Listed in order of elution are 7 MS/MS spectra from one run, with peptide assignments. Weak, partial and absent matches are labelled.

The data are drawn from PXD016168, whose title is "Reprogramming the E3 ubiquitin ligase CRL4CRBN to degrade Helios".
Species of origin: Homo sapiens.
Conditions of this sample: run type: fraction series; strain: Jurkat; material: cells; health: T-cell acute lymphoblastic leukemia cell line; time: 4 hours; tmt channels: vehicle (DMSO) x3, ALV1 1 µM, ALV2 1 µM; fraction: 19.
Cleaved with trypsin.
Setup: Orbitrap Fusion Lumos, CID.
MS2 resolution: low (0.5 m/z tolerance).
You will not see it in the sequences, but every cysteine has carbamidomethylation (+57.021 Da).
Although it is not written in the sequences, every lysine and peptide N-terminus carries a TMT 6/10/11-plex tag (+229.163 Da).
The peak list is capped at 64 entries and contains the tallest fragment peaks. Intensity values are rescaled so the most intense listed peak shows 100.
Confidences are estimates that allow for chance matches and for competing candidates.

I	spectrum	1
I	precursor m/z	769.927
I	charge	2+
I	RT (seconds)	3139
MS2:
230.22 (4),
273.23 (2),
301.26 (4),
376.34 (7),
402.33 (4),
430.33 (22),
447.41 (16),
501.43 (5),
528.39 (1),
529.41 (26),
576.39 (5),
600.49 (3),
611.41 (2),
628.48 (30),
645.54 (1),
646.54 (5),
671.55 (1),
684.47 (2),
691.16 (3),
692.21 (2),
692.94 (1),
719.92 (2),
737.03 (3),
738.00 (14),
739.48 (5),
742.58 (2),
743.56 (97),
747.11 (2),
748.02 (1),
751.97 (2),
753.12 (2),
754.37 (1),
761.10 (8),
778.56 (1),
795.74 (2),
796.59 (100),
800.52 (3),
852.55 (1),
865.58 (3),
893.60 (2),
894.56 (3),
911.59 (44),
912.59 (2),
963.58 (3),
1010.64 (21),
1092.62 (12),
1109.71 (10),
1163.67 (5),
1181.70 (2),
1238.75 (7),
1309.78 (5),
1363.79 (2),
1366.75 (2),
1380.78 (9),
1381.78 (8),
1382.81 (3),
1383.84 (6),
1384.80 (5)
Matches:
  AEVVN(+0.98)GYEAK [99%]
Formula: C63[13C]8H113N13[15N]2O22
Peak labels: y1 +K (376.34); y2 +A (447.41); y3 +E (576.39); y4 +Y (739.48); y5 +G (796.59); y6 +N(+0.98) (911.59); y7 +V (1010.64); y8 +V (1109.71); y9 +E (1238.75); b1 +A (301.26); b2 +E (430.33); b3 +V (529.41); b4 +V (628.48); b5 +N(+0.98) (743.56); b6 +G (800.52); b7 +Y (963.58); b8 +E (1092.62); b9 +A (1163.67); y5-H2O (778.56); y6-H2O (893.60); y6-NH3 (894.56); a2 (402.33); a3 (501.43); a4 (600.49); precursor-H2O++ (761.10); y6 iso1 (912.59)

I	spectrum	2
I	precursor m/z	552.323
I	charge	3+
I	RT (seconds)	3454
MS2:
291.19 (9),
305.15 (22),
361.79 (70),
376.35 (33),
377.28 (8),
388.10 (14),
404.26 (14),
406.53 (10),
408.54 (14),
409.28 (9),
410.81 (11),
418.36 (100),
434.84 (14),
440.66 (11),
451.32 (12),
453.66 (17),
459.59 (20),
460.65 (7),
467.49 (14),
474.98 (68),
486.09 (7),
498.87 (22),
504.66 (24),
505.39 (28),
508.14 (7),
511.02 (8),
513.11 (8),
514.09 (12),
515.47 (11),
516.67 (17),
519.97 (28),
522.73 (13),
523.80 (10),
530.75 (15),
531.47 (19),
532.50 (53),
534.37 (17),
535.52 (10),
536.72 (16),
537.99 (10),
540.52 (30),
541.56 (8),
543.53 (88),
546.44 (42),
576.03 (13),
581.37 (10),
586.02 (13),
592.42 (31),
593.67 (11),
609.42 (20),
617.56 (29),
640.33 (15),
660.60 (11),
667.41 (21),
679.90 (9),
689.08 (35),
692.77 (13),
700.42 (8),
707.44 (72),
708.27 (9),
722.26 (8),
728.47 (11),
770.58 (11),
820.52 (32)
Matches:
  ANGHLLLN(+0.98)SEK [98%]
Formula: C67[13C]8H125N17[15N]2O22
Peak labels: y1 +K (376.35); y2 +E (505.39); y3 +S (592.42); y4 +N(+0.98) (707.44); y5 +L (820.52); y5++ (410.81); y6++ +L (467.49); b4 (609.42); b5++ +L (361.79); b6++ +L (418.36); b7++ +L (474.98); b8++ +N(+0.98) (532.50); b9++ +S (576.03); b10++ +E (640.33); precursor-H2O+++ (546.44); y1 iso1 (377.28); y4 iso1 (708.27)

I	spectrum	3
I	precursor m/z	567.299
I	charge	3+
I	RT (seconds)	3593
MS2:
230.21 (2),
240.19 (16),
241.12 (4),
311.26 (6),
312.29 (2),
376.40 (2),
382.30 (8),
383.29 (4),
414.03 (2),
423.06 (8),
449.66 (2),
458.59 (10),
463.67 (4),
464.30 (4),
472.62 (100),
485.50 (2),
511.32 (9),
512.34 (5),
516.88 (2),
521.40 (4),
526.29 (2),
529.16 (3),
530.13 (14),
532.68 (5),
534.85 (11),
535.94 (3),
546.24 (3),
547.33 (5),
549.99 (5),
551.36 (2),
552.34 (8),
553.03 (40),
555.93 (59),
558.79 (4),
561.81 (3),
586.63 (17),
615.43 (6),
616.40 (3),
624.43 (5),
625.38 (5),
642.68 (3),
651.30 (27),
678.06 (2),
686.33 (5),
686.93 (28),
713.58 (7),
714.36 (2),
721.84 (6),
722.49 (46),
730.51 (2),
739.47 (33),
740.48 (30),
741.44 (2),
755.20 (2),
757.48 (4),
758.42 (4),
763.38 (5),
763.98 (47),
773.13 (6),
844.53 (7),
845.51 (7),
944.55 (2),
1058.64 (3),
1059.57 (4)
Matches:
  AGTGVDNVDLEAAT(-18.01)R [40%]
Peak labels: y5 (529.16); y7 +DL (757.48); b5 (615.43); b7 +DN (844.53); b7++ (423.06); b8++ +V (472.62); b9 +D (1058.64); b9++ (530.13); b10++ +L (586.63); b11++ +E (651.30); b12++ +A (686.33); b13++ +A (721.84); b14++ +T(-18.01) (763.38); y2-H2O (240.19); y3-H2O (311.26); y4-H2O (382.30); y5-H2O (511.32); y6-H2O (624.43); b5 iso1 (616.40)

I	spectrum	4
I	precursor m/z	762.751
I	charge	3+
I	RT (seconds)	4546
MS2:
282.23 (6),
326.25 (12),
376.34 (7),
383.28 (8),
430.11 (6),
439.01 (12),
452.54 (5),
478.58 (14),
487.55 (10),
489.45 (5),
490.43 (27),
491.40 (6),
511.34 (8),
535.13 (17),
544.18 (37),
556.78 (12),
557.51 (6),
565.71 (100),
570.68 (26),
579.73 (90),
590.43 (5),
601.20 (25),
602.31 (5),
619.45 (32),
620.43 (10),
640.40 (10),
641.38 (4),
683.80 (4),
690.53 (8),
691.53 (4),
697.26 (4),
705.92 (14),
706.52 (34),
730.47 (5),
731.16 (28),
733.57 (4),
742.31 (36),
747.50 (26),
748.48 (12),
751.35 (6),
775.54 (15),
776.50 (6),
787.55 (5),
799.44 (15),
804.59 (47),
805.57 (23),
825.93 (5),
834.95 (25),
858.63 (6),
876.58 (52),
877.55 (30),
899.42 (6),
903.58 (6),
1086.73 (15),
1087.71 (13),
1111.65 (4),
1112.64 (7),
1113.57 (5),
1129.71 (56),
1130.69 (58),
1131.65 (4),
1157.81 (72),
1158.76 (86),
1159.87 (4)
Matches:
  STATGQTPLAPEVGGAENK [99%]
Formula: C92[13C]8H166N24[15N]2O34 | Termini: one end was not made by the enzyme
Peak labels: y1 +K (376.34); y2 +N (490.43); y3 +E (619.45); y4 +A (690.53); y5 +G (747.50); y6 +G (804.59); y7 +V (903.58); y7++ (452.54); y9 +PE (1129.71); y9++ (565.71); y10++ +A (601.20); y12++ +PL (705.92); b3 +STA (489.45); b4 +T (590.43); b6 +GQ (775.54); b7 +T (876.58); b7++ (439.01); b8++ +P (487.55); b9 +L (1086.73); b9++ (544.18); b10 +A (1157.81); b10++ (579.73); b13++ +PEV (742.31); y5-NH3 (730.47); y6-NH3 (787.55); y9-H2O (1111.65); y9-NH3 (1112.64); b7-H2O (858.63); b9-H2O++ (535.13); b10-H2O++ (570.68); y2 iso1 (491.40); y3 iso1 (620.43); y4 iso1 (691.53); y5 iso1 (748.48); b6 iso1 (776.50); y6 iso1 (805.57); b7 iso1 (877.55); b9 iso1 (1087.71); y9-NH3 iso1 (1113.57)

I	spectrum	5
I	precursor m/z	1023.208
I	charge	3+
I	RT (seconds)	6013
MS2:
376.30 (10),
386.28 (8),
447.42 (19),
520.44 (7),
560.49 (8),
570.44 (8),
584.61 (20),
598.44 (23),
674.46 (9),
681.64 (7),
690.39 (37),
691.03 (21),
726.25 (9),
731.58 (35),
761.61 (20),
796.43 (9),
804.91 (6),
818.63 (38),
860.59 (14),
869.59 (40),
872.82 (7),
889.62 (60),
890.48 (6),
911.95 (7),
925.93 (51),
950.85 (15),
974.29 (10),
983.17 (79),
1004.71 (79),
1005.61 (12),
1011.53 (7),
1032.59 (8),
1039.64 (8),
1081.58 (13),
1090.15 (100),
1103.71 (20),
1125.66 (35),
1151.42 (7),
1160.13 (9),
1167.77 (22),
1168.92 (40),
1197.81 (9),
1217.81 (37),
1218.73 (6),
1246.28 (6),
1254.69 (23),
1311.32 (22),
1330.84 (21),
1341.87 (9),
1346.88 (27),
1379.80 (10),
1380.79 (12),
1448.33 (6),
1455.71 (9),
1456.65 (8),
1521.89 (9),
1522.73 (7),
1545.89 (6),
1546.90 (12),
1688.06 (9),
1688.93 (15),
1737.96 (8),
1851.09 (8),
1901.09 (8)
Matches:
  RPDVVENQPDAASQ(+0.98)LNVDASGNLAK [95%]
Formula: C124[13C]8H217N35[15N]2O46
Peak labels: y1 +K (376.30); y2 +A (447.42); y3 +L (560.49); y4 +N (674.46); y5 +G (731.58); y6 +S (818.63); y7 +A (889.62); y8 +D (1004.71); y9 +V (1103.71); y10 +N (1217.81); y11 +L (1330.84); y13 +SQ(+0.98) (1546.90); y15 +AA (1688.93); y17 +PD (1901.09); y17++ (950.85); y24++ (1341.87); b1 +R (386.28); b3 +PD (598.44); b7 (1039.64); b7++ (520.44); b8 +Q (1167.77); b8++ (584.61); b10 +PD (1379.80); b10++ (690.39); b11++ +A (726.25); b12 +A (1521.89); b12++ (761.61); b13++ +S (804.91); b14 +Q(+0.98) (1737.96); b14++ (869.59); b15 +L (1851.09); b15++ (925.93); b16++ +N (983.17); b17++ +V (1032.59); b18++ +D (1090.15); b19++ +A (1125.66); b20++ +S (1168.92); b21++ +G (1197.81); b22++ +N (1254.69); b23++ +L (1311.32); b24++ +A (1346.88); b14-H2O++ (860.59); b16-H2O++ (974.29); b20-H2O++ (1160.13); a3 (570.44); y7 iso1 (890.48); y8 iso1 (1005.61); y10 iso1 (1218.73); b12 iso1 (1522.73)

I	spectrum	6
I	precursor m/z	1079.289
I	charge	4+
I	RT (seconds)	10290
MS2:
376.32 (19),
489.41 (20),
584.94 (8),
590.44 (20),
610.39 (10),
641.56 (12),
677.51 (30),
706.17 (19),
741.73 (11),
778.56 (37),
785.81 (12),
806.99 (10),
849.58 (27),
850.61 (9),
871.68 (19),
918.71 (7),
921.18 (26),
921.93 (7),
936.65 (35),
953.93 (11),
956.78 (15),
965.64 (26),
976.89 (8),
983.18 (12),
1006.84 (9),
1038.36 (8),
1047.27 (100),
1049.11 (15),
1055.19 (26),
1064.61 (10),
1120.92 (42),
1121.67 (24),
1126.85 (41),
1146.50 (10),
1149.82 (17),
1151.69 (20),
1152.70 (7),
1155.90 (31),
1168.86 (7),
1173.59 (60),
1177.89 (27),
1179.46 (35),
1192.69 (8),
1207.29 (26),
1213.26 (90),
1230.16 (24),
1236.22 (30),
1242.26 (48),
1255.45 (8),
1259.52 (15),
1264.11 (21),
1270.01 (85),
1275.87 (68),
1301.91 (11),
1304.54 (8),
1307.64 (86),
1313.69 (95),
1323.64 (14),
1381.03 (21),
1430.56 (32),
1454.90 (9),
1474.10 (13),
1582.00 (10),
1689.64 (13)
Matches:
  RQDWSEHEIAMETSPTIIYQDVSSESQSATSTIK selected as M+1 [90%]
Formula: C179[13C]8H296N46[15N]2O66S
Peak labels: y1 +K (376.32); y2 +I (489.41); y3 +T (590.44); y4 +S (677.51); y5 +T (778.56); y6 +A (849.58); y7 +S (936.65); y8 +Q (1064.61); y9 +S (1151.69); y12 +SSE (1454.90); y20++ (1192.69); y21++ +S (1236.22); b7++ (584.94); b9++ +EI (706.17); b10++ +A (741.73); b11++ +M (806.99); b12++ +E (871.68); b13++ +T (921.93); b14++ +S (965.64); b17++ +PTI (1120.92); b18++ +I (1177.89); b18+++ (785.81); b19++ +Y (1259.52); b20++ +Q (1323.64); b21++ +D (1381.03); b21+++ (921.18); b22++ +V (1430.56); b22+++ (953.93); b23++ +S (1474.10); b23+++ (983.18); b25++ +SE (1582.00); b25+++ (1055.19); b27++ +SQ (1689.64); b27+++ (1126.85); b28+++ +S (1155.90); b29+++ +A (1179.46); b30+++ +T (1213.26); b31+++ +S (1242.26); b32+++ +T (1275.87); b33+++ +I (1313.69); y7-H2O (918.71); y6 iso1 (850.61); y9 iso1 (1152.70)

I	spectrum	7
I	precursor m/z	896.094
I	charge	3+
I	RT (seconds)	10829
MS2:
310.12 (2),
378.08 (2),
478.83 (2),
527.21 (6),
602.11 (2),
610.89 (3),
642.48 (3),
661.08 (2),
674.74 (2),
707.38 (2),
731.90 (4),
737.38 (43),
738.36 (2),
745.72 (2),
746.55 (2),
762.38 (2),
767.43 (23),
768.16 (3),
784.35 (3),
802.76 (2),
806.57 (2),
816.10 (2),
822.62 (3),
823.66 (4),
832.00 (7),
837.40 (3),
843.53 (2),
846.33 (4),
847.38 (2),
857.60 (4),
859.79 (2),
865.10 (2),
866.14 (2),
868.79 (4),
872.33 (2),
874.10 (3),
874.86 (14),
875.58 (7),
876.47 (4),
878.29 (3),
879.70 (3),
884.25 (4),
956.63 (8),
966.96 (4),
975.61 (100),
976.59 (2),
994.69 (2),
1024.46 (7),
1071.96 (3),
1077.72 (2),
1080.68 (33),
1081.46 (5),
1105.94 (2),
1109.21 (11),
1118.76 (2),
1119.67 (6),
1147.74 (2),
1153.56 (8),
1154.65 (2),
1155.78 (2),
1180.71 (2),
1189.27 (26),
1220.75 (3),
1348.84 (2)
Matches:
  IADISQVYTQNAEMRPLGCCM [99%]
Formula: C109[13C]4H185N30[15N]O36S4 | Termini: one end was not made by the enzyme
Peak labels: y2 +CM (310.12); y4 +GC (527.21); y6 +PL (737.38); y8 +MR (1024.46); y9 +E (1153.56); y13++ (784.35); b4 (642.48); b6 +SQ (857.60); b7 +V (956.63); b8 +Y (1119.67); b9 +T (1220.75); b10 +Q (1348.84); b11++ +N (731.90); b12++ +A (767.43); b13++ +E (832.00); b15++ +MR (975.61); b17++ +PL (1080.68); b18++ +G (1109.21); b19++ +C (1189.27); y6 iso1 (738.36); y9 iso1 (1154.65)